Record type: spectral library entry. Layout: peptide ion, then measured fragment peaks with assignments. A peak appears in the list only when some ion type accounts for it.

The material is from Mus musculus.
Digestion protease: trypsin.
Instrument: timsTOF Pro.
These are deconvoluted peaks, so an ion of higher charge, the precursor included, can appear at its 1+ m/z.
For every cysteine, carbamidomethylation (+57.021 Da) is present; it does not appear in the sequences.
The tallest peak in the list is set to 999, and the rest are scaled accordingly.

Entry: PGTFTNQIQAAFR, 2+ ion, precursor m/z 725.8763
256.128 / 171 b3+
375.200 / 264 a4+
385.188 / 165 b4-H2O+
393.223 / 220 y3+
403.197 / 157 b4+
464.261 / 467 y4+
486.235 / 326 b5-H2O+
504.245 / 213 b5+
601.262 / 129 b6-NH3+
618.289 / 119 b6+
729.321 / 237 b7-NH3+
746.345 / 215 b7+
816.434 / 161 y7-NH3+
947.505 / 881 y8+
987.491 / 142 b9+
1048.552 / 999 y9+
1195.620 / 376 y10+
1278.652 / 296 y11-H2O+
1296.667 / 125 y11+
1335.670 / 126 y12-H2O+
1353.686 / 227 y12+
How sure: 0.99

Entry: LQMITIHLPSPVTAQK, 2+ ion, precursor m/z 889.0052
242.149 / 20 b2+
346.208 / 14 y3+
373.189 / 18 b3+
447.256 / 15 y4+
569.310 / 15 b5-H2O+
643.373 / 26 y6+
682.397 / 21 b6-H2O+
700.403 / 12 b6+
810.434 / 11 y8-NH3+
827.460 / 93 y8+
837.463 / 35 b7+
940.546 / 27 y9+
950.548 / 70 b8+
1077.602 / 35 y10+
1190.677 / 13 y11+
1291.735 / 11 y12+
1776.998 / 999 prec+
How sure: 0.99

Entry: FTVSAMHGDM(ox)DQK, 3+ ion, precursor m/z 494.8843
221.128 / 121 a2+
258.146 / 134 y2-NH3+
275.169 / 160 y2+
427.174 / 98 SAMH internal
585.764 / 228 y11-CH4SO++
617.762 / 340 y11++
645.282 / 346 y6-CH4SO+
668.284 / 425 y12++
709.279 / 672 y6+
782.339 / 376 y7-CH4SO+
846.339 / 966 y7+
913.378 / 147 y8-CH4SO+
960.349 / 232 y8-NH3+
977.379 / 278 y8+
984.415 / 74 y9-CH4SO+
1048.416 / 200 y9+
1071.447 / 111 y10-CH4SO+
1135.447 / 999 y10+
1216.500 / 149 y11-H2O+
How sure: 0.99

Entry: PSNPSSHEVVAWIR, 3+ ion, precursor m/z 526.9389
281.122 / 39 b3-H2O+
299.133 / 77 b3+
396.188 / 46 b4+
441.173 / 39 SSHE internal
474.280 / 128 y3+
517.746 / 55 b10++
538.223 / 99 PSSHE internal
545.319 / 329 y4+
570.248 / 61 b6+
637.294 / 100 b12-H2O++
644.387 / 511 y5+
679.315 / 89 a7+
694.338 / 39 b13-NH3++
707.304 / 96 b7+
743.453 / 460 y6+
836.352 / 257 b8+
872.496 / 337 y7+
1009.554 / 151 y8+
1078.571 / 111 y9-H2O+
1096.588 / 202 y9+
1105.518 / 46 b11+
1183.615 / 47 y10+
1263.651 / 114 y11-NH3+
1280.672 / 999 y11+
1377.691 / 193 y12-NH3+
1394.719 / 435 y12+
1464.725 / 163 y13-NH3+
1481.746 / 824 y13+
1578.803 / 727 prec+
How sure: 0.99

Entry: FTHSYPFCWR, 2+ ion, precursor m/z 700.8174
368.172 / 41 b3-H2O+
386.181 / 67 b3+
388.161 / 22 HSY internal
455.203 / 54 b4-H2O+
473.211 / 56 b4+
618.270 / 64 b5-H2O+
765.348 / 411 y5+
928.412 / 129 y6+
1015.443 / 307 y7+
1134.492 / 83 y8-H2O+
1152.502 / 409 y8+
1253.546 / 82 y9+
1400.620 / 999 prec+
How sure: 0.99